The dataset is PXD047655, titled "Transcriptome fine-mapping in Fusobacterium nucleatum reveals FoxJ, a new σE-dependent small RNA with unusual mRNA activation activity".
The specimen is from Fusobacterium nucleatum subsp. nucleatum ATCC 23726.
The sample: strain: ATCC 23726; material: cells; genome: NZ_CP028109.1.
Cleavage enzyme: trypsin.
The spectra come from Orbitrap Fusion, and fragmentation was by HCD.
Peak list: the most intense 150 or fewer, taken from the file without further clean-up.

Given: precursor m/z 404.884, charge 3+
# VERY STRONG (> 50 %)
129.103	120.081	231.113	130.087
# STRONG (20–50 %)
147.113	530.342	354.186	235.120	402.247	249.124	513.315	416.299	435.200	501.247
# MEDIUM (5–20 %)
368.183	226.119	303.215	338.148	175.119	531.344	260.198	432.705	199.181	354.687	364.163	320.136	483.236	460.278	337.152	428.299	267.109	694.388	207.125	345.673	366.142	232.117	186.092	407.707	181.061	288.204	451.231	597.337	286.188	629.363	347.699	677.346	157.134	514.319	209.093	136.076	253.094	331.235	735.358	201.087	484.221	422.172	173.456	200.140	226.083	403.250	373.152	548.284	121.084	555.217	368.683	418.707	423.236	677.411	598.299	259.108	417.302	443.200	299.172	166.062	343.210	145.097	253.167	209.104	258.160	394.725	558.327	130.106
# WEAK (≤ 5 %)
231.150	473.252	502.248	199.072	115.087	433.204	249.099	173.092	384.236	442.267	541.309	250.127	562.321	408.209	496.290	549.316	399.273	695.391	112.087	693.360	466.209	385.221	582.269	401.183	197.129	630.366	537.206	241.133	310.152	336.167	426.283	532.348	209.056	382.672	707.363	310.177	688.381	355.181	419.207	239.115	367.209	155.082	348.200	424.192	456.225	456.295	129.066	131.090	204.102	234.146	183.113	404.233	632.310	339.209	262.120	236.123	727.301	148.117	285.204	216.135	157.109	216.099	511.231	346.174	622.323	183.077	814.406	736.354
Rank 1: ENKFPHEAIK
Posterior probability: 99%
Modifications: none; Elemental formula: C55H85N15O16; Theoretical neutral mass: 1211.6299 Da; Bonds covered: 6 of 9; From protein: Rubredoxin (bcd, D5RDA0); Protein positions: 34-43; Species: Fusobacterium nucleatum; Precursor neutral mass: 1211.630 Da; Residues the ladder does not order: E1-F4
Ions assigned: 147.113 [y(1)+] | 260.198 [y(2)+] | 331.235 [y(3)+] | 460.278 [y(4)+] | 597.337 [y(5)+] | 299.172 [y(5)++] | 694.388 [y(6)+] | 347.699 [y(6)++] | 129.103 [y(1)-H2O+] | 130.087 [y(1)-NH3+] | 442.267 [y(4)-H2O+] | 226.083 [b(2)-H2O+] | 501.247 [b(4)-H2O+] | 598.299 [b(5)-H2O+] | 735.358 [b(6)-H2O+] | 368.183 [b(6)-H2O++] | 432.705 [b(7)-H2O++] | 216.099 [a(2)+] | 320.136 [int(HEA-H2O)] | 338.148 [int(HEA)] | 364.163 [int(PHE)] | 435.200 [int(PHEA)] | 451.231 [int(HEAI)] | 511.231 [int(FPHE)] | 548.284 [int(PHEAI)] | 120.081 [imm. F] | 121.084 [imm. F M+1] | 130.106 [y(1)-H2O+ M+1] | 131.090 [y(1)-NH3+ M+1] | 148.117 [y(1)+ M+1] | 348.200 [y(6)++ M+1] | 368.683 [b(6)-H2O++ M+1] | 433.204 [b(7)-H2O++ M+1] | 502.248 [b(4)-H2O+ M+1] | 695.391 [y(6)+ M+1]